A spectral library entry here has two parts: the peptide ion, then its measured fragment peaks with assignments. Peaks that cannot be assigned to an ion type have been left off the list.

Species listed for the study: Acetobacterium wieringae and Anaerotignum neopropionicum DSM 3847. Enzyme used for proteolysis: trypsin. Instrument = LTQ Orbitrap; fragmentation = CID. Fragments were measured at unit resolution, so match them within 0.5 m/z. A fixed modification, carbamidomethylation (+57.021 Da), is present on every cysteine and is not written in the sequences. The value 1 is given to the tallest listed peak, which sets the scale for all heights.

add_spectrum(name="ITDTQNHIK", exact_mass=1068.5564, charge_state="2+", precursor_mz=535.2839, x=np.array([187.3, 215.0, 242.1, 370.7, 428.3, 478.6, 511.1, 526.6, 639.6, 740.5, 810.4, 855.4, 856.5, 956.4]), I=np.array([0.07, 0.10, 0.15, 0.13, 0.94, 0.51, 0.17, 1.00, 0.15, 0.16, 0.08, 1.00, 0.22, 0.06]), ion=["a2", "b2", "y2-H2O", "y6 2+", "y7 2+", "y8 2+", "y4", "prec-H2O 2+", "y5", "y6", "b7", "y7", "y7 isotope", "y8"])
Confidence: 0.99

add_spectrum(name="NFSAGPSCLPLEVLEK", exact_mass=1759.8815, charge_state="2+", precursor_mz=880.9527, x=np.array([262.1, 331.1, 402.1, 477.2, 488.2, 585.4, 671.4, 706.9, 750.3, 821.4, 823.9, 827.3, 871.8, 916.4, 934.5, 940.5, 1100.6, 1187.5, 1273.5, 1284.5, 1341.6, 1372.6, 1412.7, 1485.6, 1499.8, 1614.8]), I=np.array([0.07, 0.12, 0.07, 0.04, 0.08, 0.14, 0.21, 0.27, 0.87, 0.05, 0.15, 0.55, 0.04, 0.08, 0.13, 0.21, 0.10, 0.10, 0.06, 0.80, 1.00, 0.19, 0.24, 0.04, 0.18, 0.05]), ion=["b2", "b3-H2O", "b4-H2O", "b5", "y4", "y10-H2O 2+", "y12 2+", "y13 2+", "y14 2+", "b8", "y15 2+", "y7", "prec-H2O 2+", "b9-H2O", "b9", "y8", "y9", "y10", "b12", "y11", "y12", "b13", "y13", "b14", "y14", "b15"])
Confidence: 0.99

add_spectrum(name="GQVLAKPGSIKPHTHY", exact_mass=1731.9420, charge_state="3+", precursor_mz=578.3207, x=np.array([169.0, 185.9, 285.1, 319.3, 398.1, 420.1, 469.3, 516.8, 518.0, 569.2, 633.2, 654.4, 655.3, 668.4, 724.9, 765.8, 774.7, 951.4, 1136.5, 1137.5]), I=np.array([0.05, 0.14, 0.12, 0.05, 0.03, 0.04, 0.05, 0.19, 0.18, 0.23, 0.16, 0.29, 0.04, 0.34, 0.63, 0.18, 1.00, 0.04, 0.12, 0.04]), ion=["b2-NH3", "b2", "b3", "y2", "b4", "y3", "b5", "y14 3+", "b15 3+", "y10 2+ or a6", "y11 2+", "y5", "y5 isotope", "y12 2+", "y13 2+", "y14-H2O 2+ or y14-NH3 2+", "y14 2+", "b10", "y10", "y10 isotope"])
Confidence: 0.99

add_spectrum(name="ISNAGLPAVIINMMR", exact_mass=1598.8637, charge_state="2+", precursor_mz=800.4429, x=np.array([420.3, 425.1, 426.1, 443.1, 528.3, 538.3, 539.3, 551.3, 556.3, 664.5, 700.4, 777.5, 791.5, 823.5, 876.6, 936.5, 1044.6, 1214.7, 1285.6]), I=np.array([0.03, 0.04, 0.05, 0.03, 0.02, 0.06, 0.16, 0.05, 0.10, 0.05, 0.03, 0.11, 0.02, 0.02, 0.03, 0.04, 1.00, 0.09, 0.03]), ion=["y3-NH3", "b5-H2O", "b5-NH3", "b5", "a6", "b6-H2O", "b6-NH3", "y4", "b6", "y5", "y13 2+", "y6", "prec-H2O 2+", "b9", "y7", "b10", "y9", "y11", "y12"])
Confidence: 0.99

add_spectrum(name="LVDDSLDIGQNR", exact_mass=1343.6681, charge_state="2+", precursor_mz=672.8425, x=np.array([213.1, 289.2, 328.3, 417.4, 443.2, 457.3, 474.3, 512.1, 566.9, 587.5, 625.2, 643.5, 663.8, 702.3, 740.4, 758.1, 815.4, 853.5, 871.2, 902.6, 1017.6, 1056.3, 1132.5, 1170.6]), I=np.array([0.02, 0.04, 0.02, 0.09, 0.03, 0.07, 1.00, 0.03, 0.04, 0.38, 0.06, 0.12, 0.23, 0.53, 0.09, 0.23, 0.17, 0.13, 0.38, 0.13, 0.12, 0.07, 0.45, 0.05]), ion=["b2", "y2", "b3", "y3", "b4", "y4-NH3", "y4", "b5-H2O", "y10 2+", "y5", "b6-H2O", "b6", "prec-H2O 2+", "y6", "b7-H2O", "b7", "y7", "b8-H2O", "b8", "y8", "y9", "b10", "y10", "b11"])
Confidence: 0.99

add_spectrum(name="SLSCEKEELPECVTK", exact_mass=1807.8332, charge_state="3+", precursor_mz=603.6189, x=np.array([173.2, 201.3, 353.1, 367.3, 423.7, 482.5, 507.4, 508.3, 529.8, 538.9, 681.6, 733.3, 761.5, 805.0, 834.5, 846.4, 963.4, 1076.6]), I=np.array([0.03, 0.04, 0.04, 0.60, 0.03, 0.21, 0.07, 0.03, 0.21, 0.15, 0.04, 0.73, 0.26, 1.00, 0.04, 0.08, 0.19, 0.22]), ion=["a2", "b2", "b6 2+", "y6 2+", "y7 2+", "b8 2+", "y4", "y4 isotope", "b9-H2O 2+", "b9 2+", "y11 2+", "y6", "y12 2+", "y13 2+", "b7", "y7", "b8", "b9"])
Confidence: 0.99